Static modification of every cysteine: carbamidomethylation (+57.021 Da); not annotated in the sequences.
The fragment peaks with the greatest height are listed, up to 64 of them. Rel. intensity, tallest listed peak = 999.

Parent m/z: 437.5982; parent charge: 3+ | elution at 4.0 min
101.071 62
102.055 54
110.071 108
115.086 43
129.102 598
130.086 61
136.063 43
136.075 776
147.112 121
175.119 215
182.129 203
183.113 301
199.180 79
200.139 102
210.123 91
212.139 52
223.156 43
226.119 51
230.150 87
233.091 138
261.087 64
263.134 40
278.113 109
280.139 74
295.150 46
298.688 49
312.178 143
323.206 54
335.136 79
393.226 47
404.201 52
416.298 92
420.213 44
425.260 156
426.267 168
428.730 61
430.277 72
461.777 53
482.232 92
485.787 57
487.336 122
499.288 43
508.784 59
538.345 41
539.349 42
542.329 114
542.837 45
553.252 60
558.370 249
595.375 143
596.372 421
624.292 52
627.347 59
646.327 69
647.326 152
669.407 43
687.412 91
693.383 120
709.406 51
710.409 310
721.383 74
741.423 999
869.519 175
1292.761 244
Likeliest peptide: QVLTKPQQQIK, very high
Monoisotopic mass: 1309.7718 Da; Mass error: +0.8 ppm; Intensity explained: 31%; Bonds covered: 5 of 10; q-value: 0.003; Observed mass: 1309.773 Da
Peak labels:
101.071 62 a1
102.055 54 ?
110.071 108 ?
115.086 43 ?
129.102 598 y1-H2O
130.086 61 y1-NH3
136.063 43 ?
136.075 776 ?
147.112 121 y1
175.119 215 ?
182.129 203 ?
183.113 301 ?
199.180 79 ?
200.139 102 a2
210.123 91 b2-H2O
212.139 52 ?
223.156 43 ?
226.119 51 ?
230.150 87 ?
233.091 138 ?
261.087 64 ?
263.134 40 ?
278.113 109 ?
280.139 74 ?
295.150 46 ?
298.688 49 ?
312.178 143 ?
323.206 54 b3-H2O
335.136 79 ?
393.226 47 ?
404.201 52 ?
416.298 92 ?
420.213 44 ?
425.260 156 ?
426.267 168 ?
428.730 61 ?
430.277 72 ?
461.777 53 ?
482.232 92 internal PQQQ
485.787 57 y8++
487.336 122 ?
499.288 43 y4-NH3
508.784 59 ?
538.345 41 ?
539.349 42 ?
542.329 114 y9++
542.837 45 ?
553.252 60 ?
558.370 249 ?
595.375 143 ?
596.372 421 ?
624.292 52 ?
627.347 59 y5-NH3
646.327 69 ?
647.326 152 ?
669.407 43 ?
687.412 91 ?
693.383 120 ?
709.406 51 ?
710.409 310 ?
721.383 74 ?
741.423 999 y6
869.519 175 y7
1292.761 244 ?

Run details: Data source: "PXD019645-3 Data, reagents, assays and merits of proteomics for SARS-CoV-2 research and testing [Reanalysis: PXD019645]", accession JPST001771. Conditions of this sample: material: cells. Protease for the digest: trypsin. Tandem mass spectra were obtained on Orbitrap Fusion Lumos.